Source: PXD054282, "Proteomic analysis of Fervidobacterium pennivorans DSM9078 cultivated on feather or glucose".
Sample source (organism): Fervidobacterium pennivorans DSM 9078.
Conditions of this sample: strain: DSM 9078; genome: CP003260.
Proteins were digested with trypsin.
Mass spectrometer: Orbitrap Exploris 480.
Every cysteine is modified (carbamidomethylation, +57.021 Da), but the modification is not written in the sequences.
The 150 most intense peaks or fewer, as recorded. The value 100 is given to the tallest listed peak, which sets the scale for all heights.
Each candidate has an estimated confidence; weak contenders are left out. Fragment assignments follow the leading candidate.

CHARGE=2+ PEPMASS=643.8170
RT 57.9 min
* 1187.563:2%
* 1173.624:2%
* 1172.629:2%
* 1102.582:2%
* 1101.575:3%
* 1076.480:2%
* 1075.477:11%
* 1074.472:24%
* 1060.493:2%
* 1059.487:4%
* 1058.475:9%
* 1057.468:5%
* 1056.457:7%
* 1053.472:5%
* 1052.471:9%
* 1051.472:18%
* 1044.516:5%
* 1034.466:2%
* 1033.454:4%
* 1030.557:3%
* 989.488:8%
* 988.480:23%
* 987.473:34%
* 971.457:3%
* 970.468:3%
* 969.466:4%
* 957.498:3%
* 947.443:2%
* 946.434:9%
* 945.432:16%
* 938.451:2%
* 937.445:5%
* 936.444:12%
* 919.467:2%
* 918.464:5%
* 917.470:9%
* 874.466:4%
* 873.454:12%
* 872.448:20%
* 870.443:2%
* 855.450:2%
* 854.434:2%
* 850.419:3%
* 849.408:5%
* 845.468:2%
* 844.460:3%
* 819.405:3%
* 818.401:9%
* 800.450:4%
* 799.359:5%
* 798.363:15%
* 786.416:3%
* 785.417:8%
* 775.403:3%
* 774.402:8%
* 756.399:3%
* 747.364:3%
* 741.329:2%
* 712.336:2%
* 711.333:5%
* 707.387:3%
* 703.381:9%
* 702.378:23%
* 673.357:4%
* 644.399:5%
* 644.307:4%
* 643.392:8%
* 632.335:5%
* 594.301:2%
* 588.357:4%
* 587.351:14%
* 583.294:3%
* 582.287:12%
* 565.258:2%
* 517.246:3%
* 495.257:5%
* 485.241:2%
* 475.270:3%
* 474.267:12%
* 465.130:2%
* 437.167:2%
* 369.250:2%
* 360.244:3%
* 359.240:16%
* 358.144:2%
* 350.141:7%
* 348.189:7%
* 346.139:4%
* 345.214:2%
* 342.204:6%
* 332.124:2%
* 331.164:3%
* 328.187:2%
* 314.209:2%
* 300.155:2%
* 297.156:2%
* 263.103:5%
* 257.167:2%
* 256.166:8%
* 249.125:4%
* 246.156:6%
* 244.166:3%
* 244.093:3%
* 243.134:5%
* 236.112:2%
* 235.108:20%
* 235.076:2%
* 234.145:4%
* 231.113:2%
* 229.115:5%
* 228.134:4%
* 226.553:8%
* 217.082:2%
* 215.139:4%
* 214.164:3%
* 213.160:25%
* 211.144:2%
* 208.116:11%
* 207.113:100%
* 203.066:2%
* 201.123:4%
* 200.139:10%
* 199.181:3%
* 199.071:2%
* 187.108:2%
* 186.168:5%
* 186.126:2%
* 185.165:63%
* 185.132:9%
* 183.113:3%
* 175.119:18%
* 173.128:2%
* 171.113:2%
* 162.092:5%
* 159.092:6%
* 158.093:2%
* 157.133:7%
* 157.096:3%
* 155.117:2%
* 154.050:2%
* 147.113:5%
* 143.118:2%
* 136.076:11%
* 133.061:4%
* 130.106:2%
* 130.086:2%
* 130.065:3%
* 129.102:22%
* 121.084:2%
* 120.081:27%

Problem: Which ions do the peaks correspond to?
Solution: y1 147.113, y2 234.145, y3 348.189, y4 495.257, y5 582.287, y6 711.333, y7 798.363, y8 945.432, y9 1074.472, y10 1187.563, b2 213.160, b3 342.204, y1-H2O 129.102, y1-NH3 130.086, y3-NH3 331.164, y5-NH3 565.258, y9-H2O 1056.457, a2 185.165, a3 314.209, Imm-F 120.081, Imm-F 13C 121.084, y1-H2O 13C 130.106, a2 13C 186.168, b2 13C 214.164, y5 13C 583.294, y6 13C 712.336, y7 13C 799.359, y8 13C 946.434, y8 13C2 947.443, y9-H2O 13C 1057.468, y9 13C 1075.477, y9 13C2 1076.480

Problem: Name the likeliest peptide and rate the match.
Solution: VIEFSESFNSK (99%)
Likely interfering peptide: SFDSM[Oxidation]DLDLAR [z=2] - y1 175.119, b2 235.108, y2 246.156, y3 359.240, b4 437.167, y4 474.267, y5 587.351, y6 702.378, y8 936.444, y9 1051.472